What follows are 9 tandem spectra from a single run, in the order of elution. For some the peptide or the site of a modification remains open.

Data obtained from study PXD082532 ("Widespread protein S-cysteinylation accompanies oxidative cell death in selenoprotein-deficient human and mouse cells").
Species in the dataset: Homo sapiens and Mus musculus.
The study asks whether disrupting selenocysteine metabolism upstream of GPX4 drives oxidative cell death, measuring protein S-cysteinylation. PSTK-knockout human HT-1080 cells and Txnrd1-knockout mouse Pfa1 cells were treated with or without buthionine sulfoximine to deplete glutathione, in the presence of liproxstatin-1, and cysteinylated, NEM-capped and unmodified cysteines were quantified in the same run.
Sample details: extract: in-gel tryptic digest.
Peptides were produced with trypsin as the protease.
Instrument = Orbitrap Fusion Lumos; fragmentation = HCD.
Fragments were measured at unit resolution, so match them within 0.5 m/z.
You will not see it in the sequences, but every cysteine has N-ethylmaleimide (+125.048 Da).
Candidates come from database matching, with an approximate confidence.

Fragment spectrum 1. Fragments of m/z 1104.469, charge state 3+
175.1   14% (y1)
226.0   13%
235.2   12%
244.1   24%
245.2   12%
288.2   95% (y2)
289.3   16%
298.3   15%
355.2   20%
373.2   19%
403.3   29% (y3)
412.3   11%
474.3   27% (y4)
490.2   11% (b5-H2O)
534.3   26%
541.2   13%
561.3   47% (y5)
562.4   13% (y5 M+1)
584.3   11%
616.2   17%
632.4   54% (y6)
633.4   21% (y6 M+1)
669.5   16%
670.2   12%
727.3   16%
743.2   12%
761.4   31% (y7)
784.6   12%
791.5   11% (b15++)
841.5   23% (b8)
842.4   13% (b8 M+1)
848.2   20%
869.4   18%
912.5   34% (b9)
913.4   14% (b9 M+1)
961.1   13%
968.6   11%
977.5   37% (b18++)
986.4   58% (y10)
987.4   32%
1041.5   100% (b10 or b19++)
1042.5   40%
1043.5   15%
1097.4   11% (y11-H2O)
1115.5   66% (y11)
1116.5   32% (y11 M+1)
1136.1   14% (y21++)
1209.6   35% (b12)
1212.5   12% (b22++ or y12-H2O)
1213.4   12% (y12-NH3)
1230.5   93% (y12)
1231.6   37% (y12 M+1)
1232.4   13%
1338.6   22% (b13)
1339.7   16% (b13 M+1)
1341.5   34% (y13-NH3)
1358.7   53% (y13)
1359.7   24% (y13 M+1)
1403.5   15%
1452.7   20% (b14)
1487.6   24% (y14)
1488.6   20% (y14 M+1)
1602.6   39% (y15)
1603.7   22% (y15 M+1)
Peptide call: TAM[+15.9949]STPHVAEPAENEQDEQDEN[-17.0265]GAEASADLR
Probability: 0.70
Neutral mass: 3310.385 Da

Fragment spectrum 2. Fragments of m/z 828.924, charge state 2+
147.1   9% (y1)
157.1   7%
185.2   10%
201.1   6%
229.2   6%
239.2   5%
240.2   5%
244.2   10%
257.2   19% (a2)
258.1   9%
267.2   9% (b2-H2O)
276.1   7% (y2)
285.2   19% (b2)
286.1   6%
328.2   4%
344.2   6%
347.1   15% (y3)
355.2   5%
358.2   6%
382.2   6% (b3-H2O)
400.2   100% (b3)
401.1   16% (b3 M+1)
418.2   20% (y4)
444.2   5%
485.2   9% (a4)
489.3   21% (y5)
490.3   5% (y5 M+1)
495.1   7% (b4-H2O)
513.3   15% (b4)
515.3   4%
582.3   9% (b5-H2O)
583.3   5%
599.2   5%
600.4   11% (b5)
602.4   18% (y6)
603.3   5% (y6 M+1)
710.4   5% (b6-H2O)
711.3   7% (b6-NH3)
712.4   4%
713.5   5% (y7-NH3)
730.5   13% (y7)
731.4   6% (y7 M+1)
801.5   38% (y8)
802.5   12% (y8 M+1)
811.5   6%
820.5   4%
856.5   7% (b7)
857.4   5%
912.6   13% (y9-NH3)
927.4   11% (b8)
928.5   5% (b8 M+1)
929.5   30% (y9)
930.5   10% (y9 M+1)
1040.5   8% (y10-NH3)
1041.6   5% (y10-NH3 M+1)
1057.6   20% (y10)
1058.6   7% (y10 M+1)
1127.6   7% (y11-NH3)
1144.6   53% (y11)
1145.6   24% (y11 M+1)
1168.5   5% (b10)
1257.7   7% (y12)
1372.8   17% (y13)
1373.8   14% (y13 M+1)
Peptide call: [+42.0106]-IEDLSQQAQLAAAEK
Probability: 0.60
Neutral mass: 1655.833 Da

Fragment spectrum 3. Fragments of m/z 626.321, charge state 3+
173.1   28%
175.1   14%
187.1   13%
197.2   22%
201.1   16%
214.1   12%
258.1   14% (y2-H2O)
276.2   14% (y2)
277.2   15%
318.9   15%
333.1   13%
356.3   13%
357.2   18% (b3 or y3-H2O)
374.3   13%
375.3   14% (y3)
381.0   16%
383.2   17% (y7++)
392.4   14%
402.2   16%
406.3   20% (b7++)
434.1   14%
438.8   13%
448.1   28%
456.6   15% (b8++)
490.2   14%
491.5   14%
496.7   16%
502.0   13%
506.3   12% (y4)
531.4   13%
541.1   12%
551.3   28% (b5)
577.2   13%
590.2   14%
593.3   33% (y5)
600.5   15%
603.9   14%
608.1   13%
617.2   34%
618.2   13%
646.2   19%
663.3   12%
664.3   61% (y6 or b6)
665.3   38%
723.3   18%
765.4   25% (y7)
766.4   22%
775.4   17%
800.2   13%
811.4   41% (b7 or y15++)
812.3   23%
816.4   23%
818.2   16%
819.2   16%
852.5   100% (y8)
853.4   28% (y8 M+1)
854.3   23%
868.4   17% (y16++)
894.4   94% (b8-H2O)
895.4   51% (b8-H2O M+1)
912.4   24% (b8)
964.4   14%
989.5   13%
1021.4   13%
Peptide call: [+42.0106]-VNTHGIFTISTASMVEK
Probability: 0.85
Bond coverage: 10 of 16
Neutral mass: 1875.941 Da

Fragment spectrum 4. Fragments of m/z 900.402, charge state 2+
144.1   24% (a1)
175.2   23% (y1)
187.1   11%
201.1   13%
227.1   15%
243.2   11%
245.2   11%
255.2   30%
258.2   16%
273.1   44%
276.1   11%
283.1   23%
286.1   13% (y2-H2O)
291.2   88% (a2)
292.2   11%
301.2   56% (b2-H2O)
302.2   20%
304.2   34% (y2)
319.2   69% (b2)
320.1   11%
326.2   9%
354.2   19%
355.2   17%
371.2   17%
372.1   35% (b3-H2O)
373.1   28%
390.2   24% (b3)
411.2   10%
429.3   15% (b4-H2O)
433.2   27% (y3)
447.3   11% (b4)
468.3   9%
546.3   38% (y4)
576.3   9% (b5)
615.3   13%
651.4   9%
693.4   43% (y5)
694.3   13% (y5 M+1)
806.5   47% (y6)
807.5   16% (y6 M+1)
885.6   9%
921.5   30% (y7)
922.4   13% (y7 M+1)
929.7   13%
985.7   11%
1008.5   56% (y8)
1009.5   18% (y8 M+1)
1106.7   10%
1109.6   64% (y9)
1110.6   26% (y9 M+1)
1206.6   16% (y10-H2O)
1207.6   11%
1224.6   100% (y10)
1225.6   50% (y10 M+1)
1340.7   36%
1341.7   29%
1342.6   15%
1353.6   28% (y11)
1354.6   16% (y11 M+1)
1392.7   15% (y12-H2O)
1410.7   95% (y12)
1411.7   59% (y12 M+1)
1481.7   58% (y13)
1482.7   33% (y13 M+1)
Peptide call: [+42.0106]-EFAGEDTSDLFLEER
Probability: 0.50
Neutral mass: 1798.789 Da

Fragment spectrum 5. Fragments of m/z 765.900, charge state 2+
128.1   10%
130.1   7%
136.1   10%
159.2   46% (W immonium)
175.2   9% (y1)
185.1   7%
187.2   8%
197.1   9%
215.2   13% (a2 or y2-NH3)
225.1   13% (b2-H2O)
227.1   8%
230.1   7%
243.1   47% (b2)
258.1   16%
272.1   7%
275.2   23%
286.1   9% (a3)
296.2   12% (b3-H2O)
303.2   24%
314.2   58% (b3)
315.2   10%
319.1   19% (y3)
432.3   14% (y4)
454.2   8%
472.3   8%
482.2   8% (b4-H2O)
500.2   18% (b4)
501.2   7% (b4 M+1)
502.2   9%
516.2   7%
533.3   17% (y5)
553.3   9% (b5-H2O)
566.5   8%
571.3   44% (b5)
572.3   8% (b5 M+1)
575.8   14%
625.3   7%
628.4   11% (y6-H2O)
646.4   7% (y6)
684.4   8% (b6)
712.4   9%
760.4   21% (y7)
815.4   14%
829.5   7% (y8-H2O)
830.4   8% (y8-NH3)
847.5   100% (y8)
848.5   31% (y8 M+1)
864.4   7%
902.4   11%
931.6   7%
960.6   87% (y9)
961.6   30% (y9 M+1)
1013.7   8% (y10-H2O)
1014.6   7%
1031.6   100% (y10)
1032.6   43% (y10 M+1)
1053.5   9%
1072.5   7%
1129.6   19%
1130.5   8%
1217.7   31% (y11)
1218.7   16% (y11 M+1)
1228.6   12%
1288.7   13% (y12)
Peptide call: [+42.0106]-EAAWAISNLTISGR
Probability: 0.85
Bond coverage: 11 of 13
Neutral mass: 1529.785 Da

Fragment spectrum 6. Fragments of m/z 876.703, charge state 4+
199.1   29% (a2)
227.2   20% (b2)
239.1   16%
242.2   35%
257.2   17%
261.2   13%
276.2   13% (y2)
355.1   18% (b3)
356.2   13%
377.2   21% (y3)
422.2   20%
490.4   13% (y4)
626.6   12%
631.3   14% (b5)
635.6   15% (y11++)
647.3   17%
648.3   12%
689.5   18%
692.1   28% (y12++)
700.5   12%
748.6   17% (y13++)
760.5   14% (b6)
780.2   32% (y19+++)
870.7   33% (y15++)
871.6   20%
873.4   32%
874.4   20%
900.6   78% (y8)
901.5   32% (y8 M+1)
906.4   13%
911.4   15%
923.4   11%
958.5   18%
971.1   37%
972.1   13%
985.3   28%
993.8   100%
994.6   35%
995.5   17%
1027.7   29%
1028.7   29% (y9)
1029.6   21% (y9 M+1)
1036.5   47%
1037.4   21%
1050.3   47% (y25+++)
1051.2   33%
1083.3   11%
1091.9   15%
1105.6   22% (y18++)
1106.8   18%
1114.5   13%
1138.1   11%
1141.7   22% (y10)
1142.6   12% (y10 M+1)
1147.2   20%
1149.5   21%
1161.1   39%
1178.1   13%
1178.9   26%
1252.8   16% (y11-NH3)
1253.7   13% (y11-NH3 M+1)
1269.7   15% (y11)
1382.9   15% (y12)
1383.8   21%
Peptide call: ILQM[+15.9949]EEEYIQQLCEDIIQLKPDVVITEK isolated at M+2
Probability: 0.98
Bond coverage: 16 of 27
Neutral mass: 3502.783 Da (M+2 peak)

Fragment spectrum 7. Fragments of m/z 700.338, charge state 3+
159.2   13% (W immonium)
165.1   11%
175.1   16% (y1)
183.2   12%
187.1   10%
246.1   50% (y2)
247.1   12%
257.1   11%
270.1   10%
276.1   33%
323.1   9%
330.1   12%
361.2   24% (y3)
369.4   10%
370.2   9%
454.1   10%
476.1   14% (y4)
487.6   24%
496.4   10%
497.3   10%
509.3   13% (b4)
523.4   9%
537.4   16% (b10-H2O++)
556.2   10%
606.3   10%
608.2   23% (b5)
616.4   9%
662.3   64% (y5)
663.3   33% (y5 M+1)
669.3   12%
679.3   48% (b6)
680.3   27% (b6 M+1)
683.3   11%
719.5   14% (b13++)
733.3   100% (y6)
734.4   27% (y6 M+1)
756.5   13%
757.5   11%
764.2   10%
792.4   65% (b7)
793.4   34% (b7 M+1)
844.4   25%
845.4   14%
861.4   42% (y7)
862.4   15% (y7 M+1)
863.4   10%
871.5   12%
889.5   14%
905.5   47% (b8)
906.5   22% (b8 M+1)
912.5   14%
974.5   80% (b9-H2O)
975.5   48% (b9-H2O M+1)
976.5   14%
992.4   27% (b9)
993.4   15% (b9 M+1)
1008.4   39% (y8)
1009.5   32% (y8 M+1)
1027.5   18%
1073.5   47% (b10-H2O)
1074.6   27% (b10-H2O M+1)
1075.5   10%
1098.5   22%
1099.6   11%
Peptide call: FSDHVALLSVFQAWDDAR with a sodium ion in place of a proton (+21.982 Da) (unlocalised)
Probability: 0.90
Neutral mass: 2097.992 Da

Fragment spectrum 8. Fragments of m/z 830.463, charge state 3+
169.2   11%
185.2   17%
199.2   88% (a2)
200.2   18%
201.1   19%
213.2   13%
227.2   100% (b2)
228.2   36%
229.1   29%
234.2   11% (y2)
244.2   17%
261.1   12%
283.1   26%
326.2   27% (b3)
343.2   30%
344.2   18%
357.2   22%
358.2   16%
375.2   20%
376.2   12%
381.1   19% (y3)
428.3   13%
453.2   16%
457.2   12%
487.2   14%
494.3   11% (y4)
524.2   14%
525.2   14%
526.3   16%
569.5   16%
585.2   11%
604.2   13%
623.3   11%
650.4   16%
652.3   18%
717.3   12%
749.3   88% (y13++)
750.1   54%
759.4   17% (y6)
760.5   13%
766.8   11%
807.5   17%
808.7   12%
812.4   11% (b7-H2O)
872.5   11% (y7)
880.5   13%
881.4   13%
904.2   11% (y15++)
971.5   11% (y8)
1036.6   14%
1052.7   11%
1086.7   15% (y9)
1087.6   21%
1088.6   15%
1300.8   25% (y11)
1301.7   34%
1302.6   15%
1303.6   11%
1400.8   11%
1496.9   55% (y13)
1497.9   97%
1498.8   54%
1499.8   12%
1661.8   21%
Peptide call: IIVEN[+0.9840]LFYPVTLDVLHQIFSK
Probability: 0.40
Runners-up: IIVENLFYPVTLDVLHQ[+0.9840]IFSK, probability 0.25; IIVENLFYPVTLDVLHQIFSK isolated at M+1, probability 0.15
Neutral mass: 2488.367 Da

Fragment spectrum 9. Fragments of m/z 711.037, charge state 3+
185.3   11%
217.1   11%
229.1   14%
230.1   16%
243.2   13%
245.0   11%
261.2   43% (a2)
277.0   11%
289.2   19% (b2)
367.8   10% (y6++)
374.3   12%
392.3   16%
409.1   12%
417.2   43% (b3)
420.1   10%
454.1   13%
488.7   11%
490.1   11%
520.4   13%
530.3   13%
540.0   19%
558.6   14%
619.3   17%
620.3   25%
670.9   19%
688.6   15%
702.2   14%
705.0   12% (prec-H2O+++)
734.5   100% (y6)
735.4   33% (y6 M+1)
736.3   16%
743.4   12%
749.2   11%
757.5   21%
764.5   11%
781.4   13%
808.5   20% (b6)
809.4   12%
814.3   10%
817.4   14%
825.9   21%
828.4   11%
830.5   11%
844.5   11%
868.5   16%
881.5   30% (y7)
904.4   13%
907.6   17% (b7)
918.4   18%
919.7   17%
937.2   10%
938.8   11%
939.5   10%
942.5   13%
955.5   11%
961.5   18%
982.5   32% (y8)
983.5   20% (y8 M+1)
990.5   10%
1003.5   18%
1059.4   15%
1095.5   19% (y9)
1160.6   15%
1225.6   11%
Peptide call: [+42.0106]-VFQPFFVELTM[+15.9949]PYSVIR
Probability: 0.90
Bond coverage: 8 of 16
Neutral mass: 2130.089 Da